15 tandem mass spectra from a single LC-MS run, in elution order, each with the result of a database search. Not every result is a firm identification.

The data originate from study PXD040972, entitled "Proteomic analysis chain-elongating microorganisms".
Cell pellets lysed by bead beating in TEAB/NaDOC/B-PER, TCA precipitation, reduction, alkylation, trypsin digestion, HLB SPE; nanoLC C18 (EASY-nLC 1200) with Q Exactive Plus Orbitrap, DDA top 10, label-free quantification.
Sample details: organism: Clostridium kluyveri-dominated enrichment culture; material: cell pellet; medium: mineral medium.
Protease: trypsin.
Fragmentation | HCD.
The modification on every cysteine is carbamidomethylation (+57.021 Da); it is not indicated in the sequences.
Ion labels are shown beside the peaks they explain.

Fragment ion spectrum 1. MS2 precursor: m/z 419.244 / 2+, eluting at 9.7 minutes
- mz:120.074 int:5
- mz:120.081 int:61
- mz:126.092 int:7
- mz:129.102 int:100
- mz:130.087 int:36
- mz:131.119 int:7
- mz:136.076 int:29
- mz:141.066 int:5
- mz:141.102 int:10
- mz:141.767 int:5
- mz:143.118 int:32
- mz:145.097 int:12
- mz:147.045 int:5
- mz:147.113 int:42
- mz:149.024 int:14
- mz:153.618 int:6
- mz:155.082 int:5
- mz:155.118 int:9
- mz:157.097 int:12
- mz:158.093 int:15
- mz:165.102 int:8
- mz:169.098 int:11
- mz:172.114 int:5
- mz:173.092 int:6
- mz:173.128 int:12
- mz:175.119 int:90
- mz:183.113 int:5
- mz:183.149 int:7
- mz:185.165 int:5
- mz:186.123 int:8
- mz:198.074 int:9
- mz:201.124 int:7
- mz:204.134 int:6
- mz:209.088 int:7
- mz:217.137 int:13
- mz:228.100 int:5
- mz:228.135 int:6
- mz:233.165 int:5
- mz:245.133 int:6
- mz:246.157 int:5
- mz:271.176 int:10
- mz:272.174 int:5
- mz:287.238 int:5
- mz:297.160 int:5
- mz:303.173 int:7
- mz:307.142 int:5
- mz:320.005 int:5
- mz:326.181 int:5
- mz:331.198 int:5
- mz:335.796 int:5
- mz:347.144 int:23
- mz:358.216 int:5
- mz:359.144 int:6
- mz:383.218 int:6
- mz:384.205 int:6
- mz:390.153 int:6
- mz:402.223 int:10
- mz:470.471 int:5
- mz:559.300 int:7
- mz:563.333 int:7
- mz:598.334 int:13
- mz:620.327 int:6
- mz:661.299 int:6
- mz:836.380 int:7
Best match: unknown

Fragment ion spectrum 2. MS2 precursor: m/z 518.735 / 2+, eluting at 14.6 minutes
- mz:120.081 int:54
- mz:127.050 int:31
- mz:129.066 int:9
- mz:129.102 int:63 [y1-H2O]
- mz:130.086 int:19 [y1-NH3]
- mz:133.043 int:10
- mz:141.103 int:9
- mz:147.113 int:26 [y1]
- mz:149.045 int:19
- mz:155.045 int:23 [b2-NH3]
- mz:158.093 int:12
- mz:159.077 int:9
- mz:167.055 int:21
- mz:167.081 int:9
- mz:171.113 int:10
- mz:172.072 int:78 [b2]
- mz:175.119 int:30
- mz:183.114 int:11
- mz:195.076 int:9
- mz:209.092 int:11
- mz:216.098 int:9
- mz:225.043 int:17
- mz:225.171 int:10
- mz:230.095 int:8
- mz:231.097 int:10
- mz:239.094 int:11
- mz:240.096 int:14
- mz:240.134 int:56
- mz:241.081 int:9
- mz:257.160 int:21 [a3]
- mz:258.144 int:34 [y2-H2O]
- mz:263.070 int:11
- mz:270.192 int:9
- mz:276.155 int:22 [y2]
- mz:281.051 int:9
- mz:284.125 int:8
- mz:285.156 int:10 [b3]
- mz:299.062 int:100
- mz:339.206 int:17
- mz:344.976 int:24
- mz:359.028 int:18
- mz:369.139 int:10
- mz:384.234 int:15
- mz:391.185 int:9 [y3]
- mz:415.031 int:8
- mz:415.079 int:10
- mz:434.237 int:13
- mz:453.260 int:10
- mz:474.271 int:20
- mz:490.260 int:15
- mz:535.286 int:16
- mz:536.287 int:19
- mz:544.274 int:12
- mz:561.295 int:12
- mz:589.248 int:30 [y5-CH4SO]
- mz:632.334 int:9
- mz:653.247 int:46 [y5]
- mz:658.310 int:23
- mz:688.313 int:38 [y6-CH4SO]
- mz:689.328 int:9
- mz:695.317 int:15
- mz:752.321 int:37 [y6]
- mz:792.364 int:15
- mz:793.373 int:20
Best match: GNIVDM[Oxidation]DEK
Probability correct: 0.95
PTMs: oxidation on M6
Theoretical neutral mass: 1035.4543 Da
Cleavages seen: 6 of 8
Probable second peptide in the scan: RLNCNTPCTTTGR, 3+, precursor 517.58. Ions: y1 175.119; b2 270.192; b3 384.234; y4 434.237; y5 535.286; b5 658.310; y6 695.317; y7 792.364

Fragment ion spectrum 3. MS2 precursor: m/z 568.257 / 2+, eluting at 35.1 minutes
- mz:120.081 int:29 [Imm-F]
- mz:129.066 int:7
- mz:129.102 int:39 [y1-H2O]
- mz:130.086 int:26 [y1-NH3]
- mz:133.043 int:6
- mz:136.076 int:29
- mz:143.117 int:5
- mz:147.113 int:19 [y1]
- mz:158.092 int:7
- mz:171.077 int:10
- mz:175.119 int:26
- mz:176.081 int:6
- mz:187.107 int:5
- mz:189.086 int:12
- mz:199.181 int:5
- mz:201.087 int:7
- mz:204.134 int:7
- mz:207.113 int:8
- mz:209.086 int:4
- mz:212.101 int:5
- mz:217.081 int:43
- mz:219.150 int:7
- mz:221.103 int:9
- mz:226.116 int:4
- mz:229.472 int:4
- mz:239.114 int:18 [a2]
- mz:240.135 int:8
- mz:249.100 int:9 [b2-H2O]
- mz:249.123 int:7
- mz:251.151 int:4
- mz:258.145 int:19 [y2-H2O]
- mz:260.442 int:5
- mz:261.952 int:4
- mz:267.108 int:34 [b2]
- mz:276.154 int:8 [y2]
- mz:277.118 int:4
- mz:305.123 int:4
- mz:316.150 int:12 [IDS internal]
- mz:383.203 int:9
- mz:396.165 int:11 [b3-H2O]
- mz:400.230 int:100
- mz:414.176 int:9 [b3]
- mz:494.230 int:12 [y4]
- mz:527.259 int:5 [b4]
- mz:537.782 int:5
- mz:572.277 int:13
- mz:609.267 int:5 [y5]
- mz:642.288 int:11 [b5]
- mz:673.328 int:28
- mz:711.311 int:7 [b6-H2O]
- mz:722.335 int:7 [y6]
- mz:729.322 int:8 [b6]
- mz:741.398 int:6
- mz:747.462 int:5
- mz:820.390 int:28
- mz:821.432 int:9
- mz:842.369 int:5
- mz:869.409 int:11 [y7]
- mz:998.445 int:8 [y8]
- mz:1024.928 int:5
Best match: HEFIDSMEK
Probability correct: 0.99
PTMs: none
Theoretical neutral mass: 1134.5016 Da
Cleavages seen: 8 of 8

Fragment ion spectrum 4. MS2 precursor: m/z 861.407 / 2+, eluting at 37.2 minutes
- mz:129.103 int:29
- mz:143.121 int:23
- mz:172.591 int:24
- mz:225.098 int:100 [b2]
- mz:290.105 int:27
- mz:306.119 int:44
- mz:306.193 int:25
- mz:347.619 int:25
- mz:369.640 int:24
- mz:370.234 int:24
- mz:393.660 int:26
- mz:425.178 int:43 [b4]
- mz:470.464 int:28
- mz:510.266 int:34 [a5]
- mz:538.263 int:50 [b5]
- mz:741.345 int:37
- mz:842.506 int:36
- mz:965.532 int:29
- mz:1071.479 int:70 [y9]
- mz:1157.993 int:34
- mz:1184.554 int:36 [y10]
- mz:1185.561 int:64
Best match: HSEAIITNDYTSSQR
Probability correct: 0.90
PTMs: none
Theoretical neutral mass: 1720.8016 Da
Cleavages seen: 4 of 14

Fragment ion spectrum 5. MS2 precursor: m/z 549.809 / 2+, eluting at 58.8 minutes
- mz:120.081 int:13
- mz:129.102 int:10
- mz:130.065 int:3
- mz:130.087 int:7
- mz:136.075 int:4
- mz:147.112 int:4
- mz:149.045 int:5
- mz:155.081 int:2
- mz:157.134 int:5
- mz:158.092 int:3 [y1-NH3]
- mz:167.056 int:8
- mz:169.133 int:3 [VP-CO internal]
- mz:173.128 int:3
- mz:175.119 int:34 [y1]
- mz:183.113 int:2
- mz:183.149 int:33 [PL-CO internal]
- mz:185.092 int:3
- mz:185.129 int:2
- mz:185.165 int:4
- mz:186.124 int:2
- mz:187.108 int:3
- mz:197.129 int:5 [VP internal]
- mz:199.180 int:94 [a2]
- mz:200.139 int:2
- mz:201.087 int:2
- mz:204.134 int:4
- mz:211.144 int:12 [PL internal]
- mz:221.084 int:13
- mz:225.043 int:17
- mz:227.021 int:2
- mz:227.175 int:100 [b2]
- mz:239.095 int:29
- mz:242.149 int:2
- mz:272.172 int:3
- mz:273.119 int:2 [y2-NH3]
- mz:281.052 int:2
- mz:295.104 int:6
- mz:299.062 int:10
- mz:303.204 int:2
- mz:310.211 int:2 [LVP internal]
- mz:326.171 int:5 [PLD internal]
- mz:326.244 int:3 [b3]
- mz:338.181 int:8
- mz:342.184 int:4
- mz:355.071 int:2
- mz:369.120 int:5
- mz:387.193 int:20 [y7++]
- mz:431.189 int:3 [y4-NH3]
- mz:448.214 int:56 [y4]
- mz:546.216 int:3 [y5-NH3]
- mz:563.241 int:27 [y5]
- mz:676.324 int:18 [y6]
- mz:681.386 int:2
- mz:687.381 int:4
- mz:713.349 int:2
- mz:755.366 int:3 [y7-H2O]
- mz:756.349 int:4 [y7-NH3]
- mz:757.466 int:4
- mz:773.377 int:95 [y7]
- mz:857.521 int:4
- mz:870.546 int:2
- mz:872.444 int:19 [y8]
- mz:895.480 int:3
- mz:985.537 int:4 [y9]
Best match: ILVPLDGTDR
Probability correct: 0.95
PTMs: none
Theoretical neutral mass: 1097.6081 Da
Cleavages seen: 7 of 9

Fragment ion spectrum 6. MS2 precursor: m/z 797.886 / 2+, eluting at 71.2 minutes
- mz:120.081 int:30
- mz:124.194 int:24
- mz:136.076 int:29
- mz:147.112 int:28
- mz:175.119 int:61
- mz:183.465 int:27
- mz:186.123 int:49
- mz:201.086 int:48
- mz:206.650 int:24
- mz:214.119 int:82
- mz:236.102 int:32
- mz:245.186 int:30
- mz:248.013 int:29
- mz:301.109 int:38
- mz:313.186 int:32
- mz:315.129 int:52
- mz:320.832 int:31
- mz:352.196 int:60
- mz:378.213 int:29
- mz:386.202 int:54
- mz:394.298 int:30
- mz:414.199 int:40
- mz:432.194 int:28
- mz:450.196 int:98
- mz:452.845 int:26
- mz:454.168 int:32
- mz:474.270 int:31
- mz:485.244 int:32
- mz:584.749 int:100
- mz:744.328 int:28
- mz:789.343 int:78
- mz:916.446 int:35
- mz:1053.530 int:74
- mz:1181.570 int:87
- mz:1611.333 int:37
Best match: unassigned

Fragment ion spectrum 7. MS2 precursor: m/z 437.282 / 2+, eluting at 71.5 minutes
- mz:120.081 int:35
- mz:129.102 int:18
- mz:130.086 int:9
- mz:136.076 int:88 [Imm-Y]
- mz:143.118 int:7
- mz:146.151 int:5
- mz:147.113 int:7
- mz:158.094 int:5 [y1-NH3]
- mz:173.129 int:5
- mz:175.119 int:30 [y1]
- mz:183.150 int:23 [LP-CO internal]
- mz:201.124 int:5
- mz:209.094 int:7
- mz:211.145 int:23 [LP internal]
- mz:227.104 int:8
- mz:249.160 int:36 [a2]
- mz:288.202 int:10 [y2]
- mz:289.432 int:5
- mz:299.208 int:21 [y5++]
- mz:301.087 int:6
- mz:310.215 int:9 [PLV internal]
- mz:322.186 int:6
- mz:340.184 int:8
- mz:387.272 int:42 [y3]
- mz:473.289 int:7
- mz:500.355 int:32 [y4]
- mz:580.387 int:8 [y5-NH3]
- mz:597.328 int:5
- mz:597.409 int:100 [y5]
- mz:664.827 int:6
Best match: YLPLVIR
Probability correct: 0.90
PTMs: none
Theoretical neutral mass: 872.5484 Da
Cleavages seen: 5 of 6

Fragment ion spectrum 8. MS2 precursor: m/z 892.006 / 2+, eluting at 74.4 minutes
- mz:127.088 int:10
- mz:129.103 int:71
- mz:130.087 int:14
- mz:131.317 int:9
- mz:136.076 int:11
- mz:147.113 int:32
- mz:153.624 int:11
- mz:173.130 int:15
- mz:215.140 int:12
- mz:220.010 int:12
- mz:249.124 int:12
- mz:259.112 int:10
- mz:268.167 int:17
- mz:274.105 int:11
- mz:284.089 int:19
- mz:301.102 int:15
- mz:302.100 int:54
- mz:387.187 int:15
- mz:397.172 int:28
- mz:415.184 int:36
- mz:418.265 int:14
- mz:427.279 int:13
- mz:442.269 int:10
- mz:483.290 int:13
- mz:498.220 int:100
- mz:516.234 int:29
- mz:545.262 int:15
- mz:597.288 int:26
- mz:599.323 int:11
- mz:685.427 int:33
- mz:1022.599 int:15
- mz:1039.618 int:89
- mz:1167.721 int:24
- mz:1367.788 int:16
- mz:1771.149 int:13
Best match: none found

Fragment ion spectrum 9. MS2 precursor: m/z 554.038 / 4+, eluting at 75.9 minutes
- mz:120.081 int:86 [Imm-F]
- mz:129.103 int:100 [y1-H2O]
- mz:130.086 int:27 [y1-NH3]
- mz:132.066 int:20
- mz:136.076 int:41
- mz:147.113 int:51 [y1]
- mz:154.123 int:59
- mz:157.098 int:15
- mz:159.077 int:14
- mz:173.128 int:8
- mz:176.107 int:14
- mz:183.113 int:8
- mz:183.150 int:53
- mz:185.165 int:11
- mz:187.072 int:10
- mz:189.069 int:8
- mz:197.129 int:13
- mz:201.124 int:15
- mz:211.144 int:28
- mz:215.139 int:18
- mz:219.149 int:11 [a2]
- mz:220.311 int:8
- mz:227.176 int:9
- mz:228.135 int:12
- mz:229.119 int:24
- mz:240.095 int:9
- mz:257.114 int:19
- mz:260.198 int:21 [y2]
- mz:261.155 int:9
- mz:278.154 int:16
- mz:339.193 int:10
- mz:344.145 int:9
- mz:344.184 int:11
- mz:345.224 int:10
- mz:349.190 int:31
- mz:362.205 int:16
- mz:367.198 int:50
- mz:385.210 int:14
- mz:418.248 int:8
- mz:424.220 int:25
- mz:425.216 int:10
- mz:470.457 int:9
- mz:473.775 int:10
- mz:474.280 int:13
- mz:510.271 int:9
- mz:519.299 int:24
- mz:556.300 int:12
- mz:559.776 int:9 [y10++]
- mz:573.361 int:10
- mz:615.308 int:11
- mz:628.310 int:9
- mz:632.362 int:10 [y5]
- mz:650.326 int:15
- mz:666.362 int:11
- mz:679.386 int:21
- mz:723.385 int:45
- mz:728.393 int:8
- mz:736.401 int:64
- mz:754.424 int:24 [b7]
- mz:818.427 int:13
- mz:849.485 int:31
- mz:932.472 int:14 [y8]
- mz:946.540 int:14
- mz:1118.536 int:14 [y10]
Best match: FVIHTVGPIMGEGNEDEKLK
Probability correct: 0.90
PTMs: none
Theoretical neutral mass: 2212.1198 Da
Cleavages seen: 6 of 19

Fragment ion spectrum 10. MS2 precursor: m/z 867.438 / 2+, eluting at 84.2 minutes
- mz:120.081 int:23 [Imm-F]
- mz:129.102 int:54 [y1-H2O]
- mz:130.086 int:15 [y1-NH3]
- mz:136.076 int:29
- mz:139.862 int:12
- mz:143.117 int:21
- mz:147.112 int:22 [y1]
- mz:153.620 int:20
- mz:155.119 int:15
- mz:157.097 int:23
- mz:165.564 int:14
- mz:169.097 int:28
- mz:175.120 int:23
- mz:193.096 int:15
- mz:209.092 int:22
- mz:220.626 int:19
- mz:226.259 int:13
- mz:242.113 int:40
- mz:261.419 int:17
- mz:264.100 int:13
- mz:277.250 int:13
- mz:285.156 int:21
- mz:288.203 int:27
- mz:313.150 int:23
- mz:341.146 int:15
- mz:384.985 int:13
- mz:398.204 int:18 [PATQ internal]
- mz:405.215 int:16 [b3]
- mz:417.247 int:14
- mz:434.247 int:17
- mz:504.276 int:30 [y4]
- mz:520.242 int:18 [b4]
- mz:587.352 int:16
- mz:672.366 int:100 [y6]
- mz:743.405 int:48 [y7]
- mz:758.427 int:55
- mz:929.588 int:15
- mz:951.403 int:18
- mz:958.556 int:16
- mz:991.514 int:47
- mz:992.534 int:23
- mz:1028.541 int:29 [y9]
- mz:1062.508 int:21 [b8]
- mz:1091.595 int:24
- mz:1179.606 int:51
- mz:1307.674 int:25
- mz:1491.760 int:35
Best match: KFEDWWVAPATQQK
Probability correct: 0.95
PTMs: none
Theoretical neutral mass: 1732.8573 Da
Cleavages seen: 7 of 13

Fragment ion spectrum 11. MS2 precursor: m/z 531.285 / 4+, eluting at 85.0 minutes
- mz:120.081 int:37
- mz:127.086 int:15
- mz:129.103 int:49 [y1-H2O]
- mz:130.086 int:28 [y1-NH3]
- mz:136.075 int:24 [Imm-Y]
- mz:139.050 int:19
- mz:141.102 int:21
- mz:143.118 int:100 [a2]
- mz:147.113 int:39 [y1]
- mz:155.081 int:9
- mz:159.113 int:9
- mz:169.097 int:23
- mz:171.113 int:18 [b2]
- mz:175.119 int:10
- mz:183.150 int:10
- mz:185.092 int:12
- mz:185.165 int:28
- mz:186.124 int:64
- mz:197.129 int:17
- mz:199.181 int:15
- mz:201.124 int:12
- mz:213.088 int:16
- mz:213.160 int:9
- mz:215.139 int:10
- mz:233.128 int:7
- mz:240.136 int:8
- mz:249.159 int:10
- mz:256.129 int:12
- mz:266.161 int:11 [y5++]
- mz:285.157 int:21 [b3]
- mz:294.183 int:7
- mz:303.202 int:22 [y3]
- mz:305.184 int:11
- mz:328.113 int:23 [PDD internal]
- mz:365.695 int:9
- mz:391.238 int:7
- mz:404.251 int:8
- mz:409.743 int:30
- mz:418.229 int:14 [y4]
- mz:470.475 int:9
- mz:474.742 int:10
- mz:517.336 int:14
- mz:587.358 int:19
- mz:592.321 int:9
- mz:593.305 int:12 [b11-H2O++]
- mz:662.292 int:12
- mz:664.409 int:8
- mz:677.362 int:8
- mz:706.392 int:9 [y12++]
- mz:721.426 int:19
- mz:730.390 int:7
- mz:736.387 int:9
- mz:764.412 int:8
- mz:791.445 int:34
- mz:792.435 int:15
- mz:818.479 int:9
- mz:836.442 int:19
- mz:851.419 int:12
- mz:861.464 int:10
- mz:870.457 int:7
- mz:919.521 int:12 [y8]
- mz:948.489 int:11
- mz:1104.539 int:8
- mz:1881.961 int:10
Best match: GINVPDDIELHKPYIDGVK
Probability correct: 0.99
PTMs: none
Theoretical neutral mass: 2121.1106 Da
Cleavages seen: 8 of 18

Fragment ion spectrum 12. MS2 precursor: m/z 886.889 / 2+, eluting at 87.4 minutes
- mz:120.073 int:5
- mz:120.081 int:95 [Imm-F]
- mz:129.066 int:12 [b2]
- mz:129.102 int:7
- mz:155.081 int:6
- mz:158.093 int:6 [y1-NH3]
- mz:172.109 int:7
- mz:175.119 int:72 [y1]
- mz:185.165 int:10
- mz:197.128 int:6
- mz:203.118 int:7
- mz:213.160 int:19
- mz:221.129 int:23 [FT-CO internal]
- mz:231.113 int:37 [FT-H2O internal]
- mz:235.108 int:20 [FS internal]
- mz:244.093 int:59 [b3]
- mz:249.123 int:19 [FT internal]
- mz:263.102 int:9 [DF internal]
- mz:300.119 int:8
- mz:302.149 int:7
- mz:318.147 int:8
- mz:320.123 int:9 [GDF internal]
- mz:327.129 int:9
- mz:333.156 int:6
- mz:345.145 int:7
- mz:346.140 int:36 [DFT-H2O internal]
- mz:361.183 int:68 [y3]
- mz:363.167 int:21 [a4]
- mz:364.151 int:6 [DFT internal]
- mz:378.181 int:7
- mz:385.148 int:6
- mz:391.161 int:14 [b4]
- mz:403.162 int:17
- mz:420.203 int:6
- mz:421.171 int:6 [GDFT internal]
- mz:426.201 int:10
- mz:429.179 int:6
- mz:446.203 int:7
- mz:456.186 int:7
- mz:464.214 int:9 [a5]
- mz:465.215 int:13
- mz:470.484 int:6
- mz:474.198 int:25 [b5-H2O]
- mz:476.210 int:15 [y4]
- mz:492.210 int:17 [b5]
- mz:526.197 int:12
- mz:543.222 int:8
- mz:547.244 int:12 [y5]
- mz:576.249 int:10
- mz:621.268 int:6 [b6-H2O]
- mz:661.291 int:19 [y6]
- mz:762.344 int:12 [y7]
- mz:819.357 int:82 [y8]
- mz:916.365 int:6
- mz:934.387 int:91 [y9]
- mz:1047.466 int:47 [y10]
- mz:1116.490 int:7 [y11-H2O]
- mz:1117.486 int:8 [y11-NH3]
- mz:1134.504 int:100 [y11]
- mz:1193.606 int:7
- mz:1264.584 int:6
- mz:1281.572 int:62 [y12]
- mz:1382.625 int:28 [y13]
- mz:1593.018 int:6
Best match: AGDFTFSIDGTNADADR
Probability correct: 0.99
PTMs: none
Theoretical neutral mass: 1771.7649 Da
Cleavages seen: 14 of 16

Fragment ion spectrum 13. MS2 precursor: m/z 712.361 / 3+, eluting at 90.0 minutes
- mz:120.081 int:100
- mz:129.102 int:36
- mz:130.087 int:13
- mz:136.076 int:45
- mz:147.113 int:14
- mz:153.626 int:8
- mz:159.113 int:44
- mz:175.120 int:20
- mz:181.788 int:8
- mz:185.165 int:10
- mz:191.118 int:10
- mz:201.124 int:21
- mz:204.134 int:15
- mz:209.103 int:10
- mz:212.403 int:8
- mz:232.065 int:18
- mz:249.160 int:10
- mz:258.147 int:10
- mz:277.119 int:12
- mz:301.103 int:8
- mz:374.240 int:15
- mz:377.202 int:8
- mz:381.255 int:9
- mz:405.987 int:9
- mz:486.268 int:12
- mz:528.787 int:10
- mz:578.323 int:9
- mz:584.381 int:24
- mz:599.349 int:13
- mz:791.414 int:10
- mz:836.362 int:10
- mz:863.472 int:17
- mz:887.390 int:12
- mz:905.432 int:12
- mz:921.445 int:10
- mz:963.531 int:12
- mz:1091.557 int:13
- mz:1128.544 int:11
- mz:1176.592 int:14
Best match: unidentified

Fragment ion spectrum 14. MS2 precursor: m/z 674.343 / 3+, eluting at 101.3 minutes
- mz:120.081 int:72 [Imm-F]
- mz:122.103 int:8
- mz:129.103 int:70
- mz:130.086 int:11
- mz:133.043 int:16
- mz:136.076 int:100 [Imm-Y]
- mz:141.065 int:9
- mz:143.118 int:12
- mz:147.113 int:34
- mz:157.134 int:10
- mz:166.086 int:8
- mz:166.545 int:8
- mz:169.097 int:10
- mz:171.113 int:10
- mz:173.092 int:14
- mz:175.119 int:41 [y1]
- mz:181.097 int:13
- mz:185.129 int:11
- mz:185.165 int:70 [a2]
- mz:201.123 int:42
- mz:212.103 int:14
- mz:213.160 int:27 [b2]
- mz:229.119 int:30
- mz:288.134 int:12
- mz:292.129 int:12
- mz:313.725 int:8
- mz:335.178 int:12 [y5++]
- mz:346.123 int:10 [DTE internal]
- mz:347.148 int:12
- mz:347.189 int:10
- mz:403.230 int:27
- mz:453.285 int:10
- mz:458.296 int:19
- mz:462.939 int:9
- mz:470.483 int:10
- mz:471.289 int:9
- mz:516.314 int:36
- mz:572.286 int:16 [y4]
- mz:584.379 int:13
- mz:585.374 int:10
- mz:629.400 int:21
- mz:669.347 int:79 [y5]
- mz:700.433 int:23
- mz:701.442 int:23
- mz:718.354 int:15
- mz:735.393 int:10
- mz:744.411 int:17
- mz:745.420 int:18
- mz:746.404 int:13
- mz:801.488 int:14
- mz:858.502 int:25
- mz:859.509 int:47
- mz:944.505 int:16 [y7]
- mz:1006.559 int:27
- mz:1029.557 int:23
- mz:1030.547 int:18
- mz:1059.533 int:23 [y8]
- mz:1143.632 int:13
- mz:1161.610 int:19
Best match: VIYQDTEIDFKPPWNR
Probability correct: 0.85
PTMs: none
Theoretical neutral mass: 2020.0054 Da
Cleavages seen: 6 of 15
Probable second peptide in the scan: KGLATLCIGGGMGTALIVER, 3+, precursor 673.04. Ions: y3 403.230; y4 516.314; b6 584.379; y5 629.400; y6 700.433; b7 744.411; y7 801.488; y8 858.502

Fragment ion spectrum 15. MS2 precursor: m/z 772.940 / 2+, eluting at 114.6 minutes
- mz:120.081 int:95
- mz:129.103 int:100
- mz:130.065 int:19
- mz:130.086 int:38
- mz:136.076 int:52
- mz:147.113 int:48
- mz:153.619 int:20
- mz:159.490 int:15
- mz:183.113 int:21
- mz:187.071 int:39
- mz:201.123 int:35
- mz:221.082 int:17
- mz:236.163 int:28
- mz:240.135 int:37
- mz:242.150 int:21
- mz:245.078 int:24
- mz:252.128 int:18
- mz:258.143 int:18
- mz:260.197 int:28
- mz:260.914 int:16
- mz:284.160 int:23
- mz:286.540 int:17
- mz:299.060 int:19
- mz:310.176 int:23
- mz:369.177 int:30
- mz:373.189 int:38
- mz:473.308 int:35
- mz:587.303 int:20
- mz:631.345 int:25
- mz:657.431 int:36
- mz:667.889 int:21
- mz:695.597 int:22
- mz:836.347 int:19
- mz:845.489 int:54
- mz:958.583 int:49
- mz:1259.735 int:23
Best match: unassigned